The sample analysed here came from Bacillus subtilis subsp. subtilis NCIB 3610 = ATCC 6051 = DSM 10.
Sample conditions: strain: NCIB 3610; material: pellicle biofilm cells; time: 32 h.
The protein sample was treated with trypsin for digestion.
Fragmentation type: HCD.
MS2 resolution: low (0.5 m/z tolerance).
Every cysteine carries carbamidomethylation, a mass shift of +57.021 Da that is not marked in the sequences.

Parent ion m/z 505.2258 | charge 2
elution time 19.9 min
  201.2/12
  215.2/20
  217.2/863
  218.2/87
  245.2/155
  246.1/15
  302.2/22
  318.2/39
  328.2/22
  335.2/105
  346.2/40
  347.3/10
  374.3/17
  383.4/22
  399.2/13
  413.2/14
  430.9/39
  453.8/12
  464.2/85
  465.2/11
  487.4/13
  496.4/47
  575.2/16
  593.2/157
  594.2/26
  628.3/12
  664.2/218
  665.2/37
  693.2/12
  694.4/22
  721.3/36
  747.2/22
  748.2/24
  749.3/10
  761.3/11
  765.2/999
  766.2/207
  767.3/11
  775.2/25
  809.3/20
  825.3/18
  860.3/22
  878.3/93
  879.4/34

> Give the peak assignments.
- a2, 217.2
- b2, 245.2
- b3-H2O, 328.2
- y2, 335.2
- b3, 346.2
- y6++, 383.4
- y3, 464.2
- y3 M+1, 465.2
- precursor-H2O++, 496.4
- y4, 593.2
- y4 M+1, 594.2
- y5, 664.2
- y5 M+1, 665.2
- y6-H2O, 747.2
- y6-NH3, 748.2
- y6-NH3 M+1, 749.3
- y6, 765.2
- y6 M+1, 766.2
- y7-H2O, 860.3
- y7, 878.3
- y7 M+1, 879.4

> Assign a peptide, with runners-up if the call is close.
MITAEECR 99%

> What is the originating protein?
Uncharacterized protein YxbB (yxbB, P46326), residues 1 to 8.